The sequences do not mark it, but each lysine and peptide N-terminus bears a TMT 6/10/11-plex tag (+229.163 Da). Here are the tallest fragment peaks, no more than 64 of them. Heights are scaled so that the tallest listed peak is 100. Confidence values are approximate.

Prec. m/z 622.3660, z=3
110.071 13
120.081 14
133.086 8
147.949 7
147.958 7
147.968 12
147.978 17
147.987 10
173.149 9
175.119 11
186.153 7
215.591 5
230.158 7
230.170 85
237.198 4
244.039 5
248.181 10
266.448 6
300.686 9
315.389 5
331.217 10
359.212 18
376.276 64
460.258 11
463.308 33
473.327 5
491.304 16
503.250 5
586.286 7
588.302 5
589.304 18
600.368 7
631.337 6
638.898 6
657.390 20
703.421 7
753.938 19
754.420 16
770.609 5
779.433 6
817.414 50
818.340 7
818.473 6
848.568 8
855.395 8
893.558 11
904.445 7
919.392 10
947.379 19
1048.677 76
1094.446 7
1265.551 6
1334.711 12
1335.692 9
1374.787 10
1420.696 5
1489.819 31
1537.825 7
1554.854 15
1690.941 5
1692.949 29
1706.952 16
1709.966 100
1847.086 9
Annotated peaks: y1 (376.276) | y2 (491.304) | y3 (848.568) | y5 (1048.677) | y7(2+) (638.898) | y8(2+) (703.421) | y9(2+) (753.938) | b1 (359.212) | b2 (460.258) | b3 (589.304) | b5 (817.414) | b6 (904.445) | b8 (1374.787) | b9 (1489.819) | a1 (331.217) | tag ion (230.170)
Call: ETELDSLKDK
Reliability: firm, 99%
Monoisotopic mass: 1864.0762 Da
Matched intensity: 44%
Protein match: Tax1 binding protein 1 (TAX1BP1, A0A8I3RZI9)
Organism: Canis lupus
Measured neutral mass: 1864.076 Da
Stretches of unproven order: L4-D5

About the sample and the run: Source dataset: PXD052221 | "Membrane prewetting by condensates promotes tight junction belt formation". Sample origin: Canis lupus familiaris. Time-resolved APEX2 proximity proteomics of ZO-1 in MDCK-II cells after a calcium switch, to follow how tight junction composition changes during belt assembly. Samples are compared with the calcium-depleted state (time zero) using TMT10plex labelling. Sample details: strain: MDCK-II. Digestion enzyme: trypsin. Analysis was carried out on Orbitrap Fusion Lumos.